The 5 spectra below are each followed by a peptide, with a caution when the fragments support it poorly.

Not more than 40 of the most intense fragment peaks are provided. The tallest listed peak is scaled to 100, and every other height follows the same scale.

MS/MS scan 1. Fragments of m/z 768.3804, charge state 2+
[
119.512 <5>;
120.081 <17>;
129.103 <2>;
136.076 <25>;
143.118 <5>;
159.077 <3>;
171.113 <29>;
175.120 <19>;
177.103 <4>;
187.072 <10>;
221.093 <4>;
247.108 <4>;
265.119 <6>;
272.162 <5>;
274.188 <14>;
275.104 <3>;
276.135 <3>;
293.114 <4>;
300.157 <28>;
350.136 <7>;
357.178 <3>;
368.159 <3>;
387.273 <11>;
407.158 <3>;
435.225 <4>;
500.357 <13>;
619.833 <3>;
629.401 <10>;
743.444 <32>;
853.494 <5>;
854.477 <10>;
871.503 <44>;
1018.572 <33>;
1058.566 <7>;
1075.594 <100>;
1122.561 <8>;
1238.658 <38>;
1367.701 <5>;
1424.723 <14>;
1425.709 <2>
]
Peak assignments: none made
Rank 1: no peptide assigned

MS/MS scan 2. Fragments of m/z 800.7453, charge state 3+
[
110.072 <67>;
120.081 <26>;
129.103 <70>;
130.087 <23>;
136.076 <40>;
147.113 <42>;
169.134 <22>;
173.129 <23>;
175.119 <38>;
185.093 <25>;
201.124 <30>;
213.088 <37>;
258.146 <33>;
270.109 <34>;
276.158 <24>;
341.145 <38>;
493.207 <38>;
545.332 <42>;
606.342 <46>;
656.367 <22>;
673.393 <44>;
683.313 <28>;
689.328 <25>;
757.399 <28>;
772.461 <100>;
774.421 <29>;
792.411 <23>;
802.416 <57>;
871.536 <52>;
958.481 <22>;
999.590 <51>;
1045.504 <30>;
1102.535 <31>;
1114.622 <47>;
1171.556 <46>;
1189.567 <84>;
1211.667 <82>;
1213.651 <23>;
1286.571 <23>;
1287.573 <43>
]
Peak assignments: 110.072 (Imm-H), 129.103 (y1-H2O), 130.087 (y1-NH3), 147.113 (y1), 185.093 (internal SP), 213.088 (internal PD), 258.146 (y2-H2O), 270.109 (internal PDG), 276.158 (y2), 341.145 (internal PDGA), 545.332 (y5), 606.342 (y12(2+)), 656.367 (y6-NH3), 673.393 (y6), 757.399 (b7), 772.461 (y7), 871.536 (y8), 958.481 (b10), 999.590 (y10), 1045.504 (b11), 1102.535 (b12), 1114.622 (y11), 1171.556 (b13-H2O), 1189.567 (b13), 1211.667 (y12)
Rank 1: KALHEGVGSGSGSPDGAVVQGLVEK + a sodium ion in place of a proton (+21.982 Da) (site open)
Confidence: probable

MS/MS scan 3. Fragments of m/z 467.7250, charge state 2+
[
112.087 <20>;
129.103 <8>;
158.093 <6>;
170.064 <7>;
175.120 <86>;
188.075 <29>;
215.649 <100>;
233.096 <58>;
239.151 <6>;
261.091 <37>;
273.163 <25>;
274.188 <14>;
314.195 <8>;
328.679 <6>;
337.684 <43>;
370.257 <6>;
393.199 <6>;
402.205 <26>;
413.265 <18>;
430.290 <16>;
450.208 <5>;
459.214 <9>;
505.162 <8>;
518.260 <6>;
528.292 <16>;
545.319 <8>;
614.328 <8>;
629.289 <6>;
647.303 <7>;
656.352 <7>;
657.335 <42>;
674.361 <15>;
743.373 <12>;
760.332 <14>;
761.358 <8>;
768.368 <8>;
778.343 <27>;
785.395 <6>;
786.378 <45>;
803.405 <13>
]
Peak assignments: 112.087 (Imm-R-NH3), 158.093 (y1-NH3), 175.120 (y1), 233.096 (a2), 261.091 (b2), 273.163 (y4(2+)), 314.195 (y2-NH3), 328.679 (y5-H2O(2+)), 337.684 (y5(2+)), 393.199 (y6-H2O(2+)), 402.205 (y6(2+)), 413.265 (y3-NH3), 430.290 (y3), 459.214 (parent-NH3(2+)), 505.162 (b4), 528.292 (y4-NH3), 545.319 (y4), 656.352 (y5-H2O), 657.335 (y5-NH3), 674.361 (y5), 760.332 (b6), 785.395 (y6-H2O), 786.378 (y6-NH3), 803.405 (y6)
Rank 1: MEEDVRR
Confidence: secure
Monoisotopic mass: 933.4338 Da
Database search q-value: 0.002

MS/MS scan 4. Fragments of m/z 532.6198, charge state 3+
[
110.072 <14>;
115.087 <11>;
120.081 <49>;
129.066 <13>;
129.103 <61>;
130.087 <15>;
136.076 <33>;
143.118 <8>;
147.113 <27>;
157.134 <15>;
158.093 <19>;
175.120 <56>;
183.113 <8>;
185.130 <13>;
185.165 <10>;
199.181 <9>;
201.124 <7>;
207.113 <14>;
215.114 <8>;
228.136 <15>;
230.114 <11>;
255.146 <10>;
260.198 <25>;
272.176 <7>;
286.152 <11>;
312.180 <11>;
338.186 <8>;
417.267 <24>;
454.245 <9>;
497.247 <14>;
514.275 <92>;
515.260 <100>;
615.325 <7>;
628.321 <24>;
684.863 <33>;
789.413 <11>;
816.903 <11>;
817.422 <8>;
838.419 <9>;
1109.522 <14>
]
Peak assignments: 110.072 (Imm-H), 129.066 (b2), 129.103 (y1-H2O), 130.087 (y1-NH3), 147.113 (y1), 228.136 (b3), 260.198 (y2), 338.186 (internal LAH(ox)), 628.321 (y10(2+)), 684.863 (y11(2+)), 789.413 (y6)
Rank 1: AGVLAH(ox)LEEERDLK
Confidence: outside chance

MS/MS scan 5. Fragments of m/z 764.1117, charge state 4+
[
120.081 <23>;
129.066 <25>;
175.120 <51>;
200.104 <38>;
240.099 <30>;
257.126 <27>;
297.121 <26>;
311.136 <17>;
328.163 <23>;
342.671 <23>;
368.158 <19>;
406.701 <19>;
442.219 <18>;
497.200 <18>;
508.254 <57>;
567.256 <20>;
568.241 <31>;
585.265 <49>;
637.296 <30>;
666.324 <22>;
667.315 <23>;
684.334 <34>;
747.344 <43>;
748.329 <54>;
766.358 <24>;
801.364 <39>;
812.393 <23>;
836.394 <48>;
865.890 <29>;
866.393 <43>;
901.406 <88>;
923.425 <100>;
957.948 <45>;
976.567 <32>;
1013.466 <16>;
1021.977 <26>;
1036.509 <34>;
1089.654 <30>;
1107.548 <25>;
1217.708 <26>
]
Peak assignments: 120.081 (Imm-F), 129.066 (internal GA), 175.120 (y1), 200.104 (internal QA), 240.099 (b2-NH3), 257.126 (b2), 297.121 (b3-NH3), 328.163 (internal QAQ), 368.158 (b4-NH3), 497.200 (b5-NH3), 508.254 (y4), 567.256 (b6-H2O), 568.241 (b6-NH3), 585.265 (b6), 637.296 (y5), 666.324 (b7-H2O), 684.334 (b7), 747.344 (y6-H2O), 748.329 (y6-NH3), 801.364 (y15(2+)), 812.393 (b8), 836.394 (y7), 865.890 (y16(2+)), 866.393 (y16(2+) 13C), 901.406 (y17(2+)), 923.425 (y8), 957.948 (y18(2+)), 1013.466 (y19-NH3(2+)), 1021.977 (y19(2+)), 1036.509 (y9), 1107.548 (y10)
Rank 1: QQGAEAVQAQQLAEGASEQALSAQEGFER plus a sodium ion in place of a proton (+21.982 Da), site not determined
Confidence: probable

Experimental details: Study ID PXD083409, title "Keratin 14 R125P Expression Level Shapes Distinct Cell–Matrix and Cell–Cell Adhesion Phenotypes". The sample originates from Homo sapiens. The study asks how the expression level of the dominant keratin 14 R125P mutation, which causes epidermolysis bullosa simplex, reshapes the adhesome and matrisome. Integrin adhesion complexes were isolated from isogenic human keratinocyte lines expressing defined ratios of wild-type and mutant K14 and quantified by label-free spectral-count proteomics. Recorded for this sample: material: integrin adhesion complexes from keratinocytes; time: 72 h culture; extract: DTBP-crosslinked integrin adhesion complex isolation, in-gel trypsin digestion. The enzyme used for digestion was trypsin. Analysis was carried out on Q Exactive HF.